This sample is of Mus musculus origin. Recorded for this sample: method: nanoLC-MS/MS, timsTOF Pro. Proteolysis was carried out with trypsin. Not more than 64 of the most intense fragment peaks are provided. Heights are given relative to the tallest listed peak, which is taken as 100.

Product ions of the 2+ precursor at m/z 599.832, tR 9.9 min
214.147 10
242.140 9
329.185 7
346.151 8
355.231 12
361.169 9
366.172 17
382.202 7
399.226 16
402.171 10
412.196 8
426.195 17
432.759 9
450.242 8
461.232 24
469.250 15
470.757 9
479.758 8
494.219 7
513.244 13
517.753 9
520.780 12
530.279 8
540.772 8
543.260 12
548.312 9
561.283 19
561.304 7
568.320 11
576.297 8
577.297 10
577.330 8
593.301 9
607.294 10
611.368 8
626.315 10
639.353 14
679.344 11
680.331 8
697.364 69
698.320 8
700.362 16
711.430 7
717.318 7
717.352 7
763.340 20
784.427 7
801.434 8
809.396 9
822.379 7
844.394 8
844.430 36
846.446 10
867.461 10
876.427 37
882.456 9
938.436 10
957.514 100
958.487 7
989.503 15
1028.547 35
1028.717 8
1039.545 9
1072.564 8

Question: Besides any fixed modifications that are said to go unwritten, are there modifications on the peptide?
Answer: Yes, this peptide has carbamidomethylation on the N-terminus.

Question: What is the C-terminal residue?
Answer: It is lysine (K).

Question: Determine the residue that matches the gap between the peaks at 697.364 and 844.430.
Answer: gap=147.066; residue=phenylalanine (F); residue mass=147.068

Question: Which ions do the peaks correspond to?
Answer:
461.232 → y4
697.364 → y6
844.430 → y7
957.514 → y8
1028.547 → y9
355.231 → b3
639.353 → b5
867.461 → b7
679.344 → y6-H2O
680.331 → y6-NH3
470.757 → y8-NH3++
469.250 → ALFH internal
513.244 → FHVE internal

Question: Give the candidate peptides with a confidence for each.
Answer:
1) [+57.0215]-LALFHVEQGK - 90%

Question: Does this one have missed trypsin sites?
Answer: Count: 0.

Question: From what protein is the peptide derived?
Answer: Isoaspartyl peptidase/L-asparaginase (Asrgl1, Q8C0M9), residues 250 to 259.

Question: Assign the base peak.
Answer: You are looking at y8 at m/z 957.514, which corresponds to the last 8 residues (LFHVEQGK), charge 1+.